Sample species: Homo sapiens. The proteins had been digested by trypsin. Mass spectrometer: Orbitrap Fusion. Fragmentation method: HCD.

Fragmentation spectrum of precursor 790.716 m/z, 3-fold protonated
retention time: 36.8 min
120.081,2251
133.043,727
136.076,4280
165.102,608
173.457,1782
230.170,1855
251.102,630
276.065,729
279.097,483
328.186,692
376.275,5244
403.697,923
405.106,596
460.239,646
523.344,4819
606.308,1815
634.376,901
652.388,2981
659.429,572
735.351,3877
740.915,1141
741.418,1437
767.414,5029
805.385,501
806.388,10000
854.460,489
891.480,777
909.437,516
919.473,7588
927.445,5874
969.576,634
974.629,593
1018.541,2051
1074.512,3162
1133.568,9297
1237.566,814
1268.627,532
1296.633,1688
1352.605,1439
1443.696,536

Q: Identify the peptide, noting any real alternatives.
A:
1. (+229.16)-NFDEALVDYFC(+57.02)DEFK(+229.16) (prob. 0.99)

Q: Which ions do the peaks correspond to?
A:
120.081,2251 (F immonium)
133.043,727 (C(cam) immonium)
136.076,4280 (Y immonium)
165.102,608 (?)
173.457,1782 (?)
230.170,1855 (whole tag)
251.102,630 (internal DY-CO)
276.065,729 (internal C(+57.02)D)
279.097,483 (internal DY)
328.186,692 (internal LVD)
376.275,5244 (y1)
403.697,923 (?)
405.106,596 (internal C(+57.02)DE)
460.239,646 (?)
523.344,4819 (y2)
606.308,1815 (b3)
634.376,901 (y3-H2O)
652.388,2981 (y3)
659.429,572 (?)
735.351,3877 (b4)
740.915,1141 (?)
741.418,1437 (?)
767.414,5029 (y4)
805.385,501 (?)
806.388,10000 (b5)
854.460,489 (?)
891.480,777 (a6)
909.437,516 (y5-H2O)
919.473,7588 (b6)
927.445,5874 (y5)
969.576,634 (?)
974.629,593 (?)
1018.541,2051 (b7)
1074.512,3162 (y6)
1133.568,9297 (b8)
1237.566,814 (y7)
1268.627,532 (?)
1296.633,1688 (b9)
1352.605,1439 (y8)
1443.696,536 (b10)

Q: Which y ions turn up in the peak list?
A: y1, y2, y3, y4, y5, y6, y7 and y8.

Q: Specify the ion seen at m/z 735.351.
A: At m/z 735.351 the ion is b4, which denotes the first 4 residues (NFDE), charge 1+.